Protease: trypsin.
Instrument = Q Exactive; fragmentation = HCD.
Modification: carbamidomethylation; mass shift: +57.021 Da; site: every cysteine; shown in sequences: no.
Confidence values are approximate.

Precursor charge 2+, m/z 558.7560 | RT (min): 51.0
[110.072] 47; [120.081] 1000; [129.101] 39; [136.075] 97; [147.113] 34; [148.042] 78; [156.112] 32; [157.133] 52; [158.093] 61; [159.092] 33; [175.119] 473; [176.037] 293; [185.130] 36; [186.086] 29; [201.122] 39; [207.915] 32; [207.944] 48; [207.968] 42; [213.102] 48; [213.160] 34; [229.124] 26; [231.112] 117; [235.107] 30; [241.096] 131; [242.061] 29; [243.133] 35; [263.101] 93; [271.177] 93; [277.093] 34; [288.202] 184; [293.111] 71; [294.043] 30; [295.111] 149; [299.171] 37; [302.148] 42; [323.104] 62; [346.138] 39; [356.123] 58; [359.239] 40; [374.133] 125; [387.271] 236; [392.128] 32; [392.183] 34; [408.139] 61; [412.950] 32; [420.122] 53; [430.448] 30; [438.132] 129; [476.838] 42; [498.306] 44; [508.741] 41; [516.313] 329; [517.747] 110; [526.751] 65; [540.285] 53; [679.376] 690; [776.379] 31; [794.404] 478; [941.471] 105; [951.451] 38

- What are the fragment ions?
  120.081 -> F immonium, 136.075 -> Y immonium, 148.042 -> a1, 158.093 -> y1-NH3, 175.119 -> y1, 176.037 -> b1, 213.160 -> int. VL, 235.107 -> int. FD-CO, 263.101 -> int. FD, 271.177 -> y2-NH3, 288.202 -> y2, 293.111 -> int. YE, 295.111 -> a2, 323.104 -> b2, 374.133 -> b3-CH4SO, 387.271 -> y3, 392.183 -> int. YEV, 408.139 -> int. DYE, 420.122 -> b3-H2O, 438.132 -> b3, 498.306 -> y4-H2O, 516.313 -> y4, 526.751 -> precursor-CH4SO++, 679.376 -> y5, 794.404 -> y6, 941.471 -> y7

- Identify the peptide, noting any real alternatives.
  {"[+27.9949]-M[+15.9949]FDYEVLR": "90%"}

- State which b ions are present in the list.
  b1, b2 and b3.

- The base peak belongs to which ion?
  m/z 120.081 corresponds to F immonium, i.e. the immonium ion of phenylalanine.

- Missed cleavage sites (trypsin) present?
  Count: 0.

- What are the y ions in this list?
  y1, y2, y3, y4, y5, y6 and y7.